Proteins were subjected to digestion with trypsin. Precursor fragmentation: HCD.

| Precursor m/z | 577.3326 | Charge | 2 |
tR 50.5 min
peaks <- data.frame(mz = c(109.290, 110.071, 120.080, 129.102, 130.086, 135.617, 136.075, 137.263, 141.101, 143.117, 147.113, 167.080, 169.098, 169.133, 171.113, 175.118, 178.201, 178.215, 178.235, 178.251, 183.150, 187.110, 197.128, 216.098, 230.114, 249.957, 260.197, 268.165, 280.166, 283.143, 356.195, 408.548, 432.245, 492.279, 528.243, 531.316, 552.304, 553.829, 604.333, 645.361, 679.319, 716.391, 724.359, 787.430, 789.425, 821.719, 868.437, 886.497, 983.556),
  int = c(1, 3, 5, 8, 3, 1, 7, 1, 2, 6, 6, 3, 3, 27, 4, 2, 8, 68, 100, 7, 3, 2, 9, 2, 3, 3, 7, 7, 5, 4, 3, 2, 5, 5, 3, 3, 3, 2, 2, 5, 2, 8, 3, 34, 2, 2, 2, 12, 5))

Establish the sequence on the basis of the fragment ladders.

Precursor record: m/z 577.3326 | charge 2+ | neutral mass 1152.651 Da.

y series, reading in from the C-terminus, initial value water plus a proton (19.018):
y1 147.113: +128.095 = K
y2 260.197: +113.084 = L/I
y4 432.245: +172.048 = a gap consistent with D + G
y5 531.316: +99.071 = V
y6 645.361: +114.045 = N
y7 716.391: +71.030 = A
y8 787.430: +71.039 = A
y9 886.497: +99.067 = V
y10 983.556: +97.059 = P
From the last y ion up to MH+: 170.10 = a gap consistent with A + V, or G + L/I

Here is the b series, read from the N-terminus and starting from a proton (1.007):
b2 171.113: +170.106 = a gap consistent with A + V, or G + L/I
b3 268.165: +97.052 = P

What the steps support is [170.106]PVAANV[172.048]LK; they leave the rest open. Any L could be I.

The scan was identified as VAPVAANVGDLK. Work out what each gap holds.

The gap of 170.106 is VA, calculated 170.106.
The gap of 172.048 is GD, calculated 172.048.
Total: 1152.650 Da calculated, 1152.651 Da from the precursor.

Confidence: confident, 99%
Marked peaks: y1 +K 147.113 | y2 +L 260.197 | y4 +GD 432.245 | y5 +V 531.316 | y6 +N 645.361 | y7 +A 716.391 | y8 +A 787.430 | y9 +V 886.497 | y10 +P 983.556 | y10++ 492.279 | b2 +VA 171.113 | b3 +P 268.165 | y1-H2O 129.102 | y1-NH3 130.086 | a2 143.117 | internal VAAN 356.195